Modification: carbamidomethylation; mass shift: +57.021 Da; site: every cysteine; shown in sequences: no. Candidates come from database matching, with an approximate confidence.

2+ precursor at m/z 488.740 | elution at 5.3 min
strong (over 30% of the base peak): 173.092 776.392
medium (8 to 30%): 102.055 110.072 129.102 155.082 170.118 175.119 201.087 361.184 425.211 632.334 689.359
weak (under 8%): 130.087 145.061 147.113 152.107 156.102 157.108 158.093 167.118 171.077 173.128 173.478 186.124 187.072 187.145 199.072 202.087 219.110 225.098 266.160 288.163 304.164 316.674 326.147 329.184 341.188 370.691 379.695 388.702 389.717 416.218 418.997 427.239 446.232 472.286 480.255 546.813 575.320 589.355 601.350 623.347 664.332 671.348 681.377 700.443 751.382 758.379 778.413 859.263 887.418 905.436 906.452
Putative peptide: AESGGK[hydroxyisobutyryl]GER
Confidence: 90%
Modified residues: hydroxyisobutyrylation on K6
Chemical formula: C38H65N13O17
Calculated monoisotopic mass: 975.4621 Da
Matched intensity: 67%
Cleavages seen: 8 of 8
Protein: Synaptic vesicle glycoprotein 2A (Sv2a, Q9JIS5)
Ions assigned:
102.055  E immonium
145.061  int. SG
157.108  y1-H2O
158.093  y1-NH3
173.092  a2
175.119  y1
187.072  int. GE
201.087  b2
288.163  y4²⁺
304.164  y2
316.674  y5²⁺
329.184  int. GGK[hydroxyisobutyryl]
361.184  y3
379.695  y7-H2O²⁺
388.702  y7²⁺
416.218  int. SGGK[hydroxyisobutyryl]
575.320  y4
632.334  y5
671.348  y6-H2O
689.359  y6
758.379  y7-H2O
776.392  y7
887.418  y8-H2O
905.436  y8

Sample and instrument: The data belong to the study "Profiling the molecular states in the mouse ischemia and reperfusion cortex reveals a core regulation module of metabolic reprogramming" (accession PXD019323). Origin (species): Mus musculus. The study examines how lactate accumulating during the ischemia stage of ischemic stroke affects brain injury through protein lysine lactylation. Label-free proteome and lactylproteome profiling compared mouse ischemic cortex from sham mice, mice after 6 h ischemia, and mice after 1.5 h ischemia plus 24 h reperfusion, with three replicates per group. Digestion of the proteins employed trypsin. These are HCD spectra acquired on Q Exactive Plus.